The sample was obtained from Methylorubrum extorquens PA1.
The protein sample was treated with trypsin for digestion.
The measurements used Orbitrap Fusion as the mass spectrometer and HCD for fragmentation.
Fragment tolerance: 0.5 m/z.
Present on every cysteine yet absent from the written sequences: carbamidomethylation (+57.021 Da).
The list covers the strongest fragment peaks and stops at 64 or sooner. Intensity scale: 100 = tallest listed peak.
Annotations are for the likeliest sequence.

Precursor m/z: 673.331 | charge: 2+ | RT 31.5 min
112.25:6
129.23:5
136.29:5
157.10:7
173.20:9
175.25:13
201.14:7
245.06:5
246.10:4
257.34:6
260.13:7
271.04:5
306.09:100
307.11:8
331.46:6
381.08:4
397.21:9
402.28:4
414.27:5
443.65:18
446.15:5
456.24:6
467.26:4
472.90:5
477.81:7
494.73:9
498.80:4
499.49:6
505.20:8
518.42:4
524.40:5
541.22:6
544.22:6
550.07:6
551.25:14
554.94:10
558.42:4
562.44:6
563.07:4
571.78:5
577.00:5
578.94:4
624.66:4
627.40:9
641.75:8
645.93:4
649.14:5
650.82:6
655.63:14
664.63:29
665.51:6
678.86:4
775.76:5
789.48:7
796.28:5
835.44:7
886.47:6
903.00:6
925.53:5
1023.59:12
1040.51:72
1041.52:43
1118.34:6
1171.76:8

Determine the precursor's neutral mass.
(m/z − 1.00728) × 2 = 1344.647 Da.

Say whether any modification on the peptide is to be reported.
No reportable modification.

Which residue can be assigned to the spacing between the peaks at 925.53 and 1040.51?
The two peaks differ by 114.98; this matches aspartate (D), residue mass 115.03.

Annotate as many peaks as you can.
129.23 = a1; 157.10 = y1-H2O; 175.25 = y1; 306.09 = y2; 524.40 = b5-NH3; 541.22 = b5; 664.63 = p-H2O 2+; 925.53 = b9; 1023.59 = b10-NH3; 1040.51 = b10; 1041.52 = b10 13C; 1171.76 = b11

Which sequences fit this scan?
RAPSEAELADMR
Chance of being right: 99%

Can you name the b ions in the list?
b5, b9, b10 and b11.

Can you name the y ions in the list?
y1 and y2.

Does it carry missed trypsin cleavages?
1 found, after R1.